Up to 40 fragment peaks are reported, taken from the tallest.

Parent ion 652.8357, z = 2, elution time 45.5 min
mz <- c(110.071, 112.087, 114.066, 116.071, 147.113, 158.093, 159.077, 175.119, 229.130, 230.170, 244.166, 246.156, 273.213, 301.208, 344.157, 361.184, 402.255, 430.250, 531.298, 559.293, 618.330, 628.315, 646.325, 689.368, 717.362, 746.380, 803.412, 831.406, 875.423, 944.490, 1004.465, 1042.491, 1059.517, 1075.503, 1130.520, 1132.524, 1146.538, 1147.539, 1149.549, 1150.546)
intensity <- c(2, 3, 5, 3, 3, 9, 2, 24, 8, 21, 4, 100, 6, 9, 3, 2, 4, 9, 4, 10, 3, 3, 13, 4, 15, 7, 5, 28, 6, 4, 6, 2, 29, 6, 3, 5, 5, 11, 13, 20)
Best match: (tmt)-AEESANIDAR
How sure: 99%
Intensity explained: 81% | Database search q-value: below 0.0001 | From protein: Bystin (bys, P51406) | Organism: Drosophila melanogaster | Neutral mass: 1303.657 Da
Fragment matches:
112.087,imm. R-NH3
158.093,y1-NH3+
159.077,int(SA)
175.119,y1+
229.130,y2-NH3+
230.170,whole tag
246.156,y2+
273.213,a1+
301.208,b1+
344.157,y3-NH3+
361.184,y3+
402.255,a2+
430.250,b2+
531.298,a3+
559.293,b3+
618.330,a4+
628.315,b4-H2O+
646.325,b4+
689.368,a5+
717.362,b5+
746.380,y7+
803.412,a6+
831.406,b6+
875.423,y8+
944.490,b7+
1004.465,y9+
1042.491,b8-NH3+
1059.517,b8+

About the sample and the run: The biological source of the sample is Drosophila melanogaster. Sample conditions: extract: iPOND streptavidin pull-down of EdU-labelled nascent chromatin; multiplexed conditions: EdU pulse and thymidine chase replicates. Peptides were produced with trypsin as the protease. Fragmented using HCD.